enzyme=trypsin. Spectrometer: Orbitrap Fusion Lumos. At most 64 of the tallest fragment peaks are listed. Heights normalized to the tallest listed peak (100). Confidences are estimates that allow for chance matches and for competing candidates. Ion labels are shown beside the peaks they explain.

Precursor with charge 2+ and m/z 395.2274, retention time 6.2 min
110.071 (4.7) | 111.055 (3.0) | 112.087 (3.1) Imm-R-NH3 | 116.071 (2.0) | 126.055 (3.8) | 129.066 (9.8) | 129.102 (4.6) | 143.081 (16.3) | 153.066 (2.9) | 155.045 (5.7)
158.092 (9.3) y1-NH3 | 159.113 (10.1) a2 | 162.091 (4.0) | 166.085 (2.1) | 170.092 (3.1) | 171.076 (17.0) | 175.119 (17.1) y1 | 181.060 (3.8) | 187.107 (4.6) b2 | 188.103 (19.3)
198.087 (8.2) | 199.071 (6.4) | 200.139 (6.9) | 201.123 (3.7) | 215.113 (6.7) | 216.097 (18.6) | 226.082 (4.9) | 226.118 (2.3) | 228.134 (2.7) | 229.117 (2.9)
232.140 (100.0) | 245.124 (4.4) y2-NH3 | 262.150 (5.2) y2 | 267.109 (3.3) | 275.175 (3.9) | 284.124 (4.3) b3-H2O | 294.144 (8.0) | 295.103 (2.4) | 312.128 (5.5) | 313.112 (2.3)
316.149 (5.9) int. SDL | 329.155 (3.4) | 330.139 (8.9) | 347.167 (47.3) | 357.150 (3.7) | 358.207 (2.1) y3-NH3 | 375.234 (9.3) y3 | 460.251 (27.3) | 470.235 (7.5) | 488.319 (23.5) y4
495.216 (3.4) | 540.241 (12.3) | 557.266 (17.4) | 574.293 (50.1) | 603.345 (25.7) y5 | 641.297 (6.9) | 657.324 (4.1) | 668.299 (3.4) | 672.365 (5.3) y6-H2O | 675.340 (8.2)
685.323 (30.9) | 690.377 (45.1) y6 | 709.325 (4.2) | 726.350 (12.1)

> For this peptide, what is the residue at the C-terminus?
The residue is arginine (R).

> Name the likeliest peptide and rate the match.
VSDLISR - 85%; else VSDLLSR - 10%

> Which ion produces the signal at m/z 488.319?
m/z 488.319 corresponds to y4, i.e. the last 4 residues (LISR), charge 1+.

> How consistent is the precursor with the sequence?
With a calculated m/z of 395.2269, the error comes to +1.3 ppm.

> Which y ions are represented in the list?
y1, y2, y3, y4, y5 and y6.

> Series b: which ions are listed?
b2.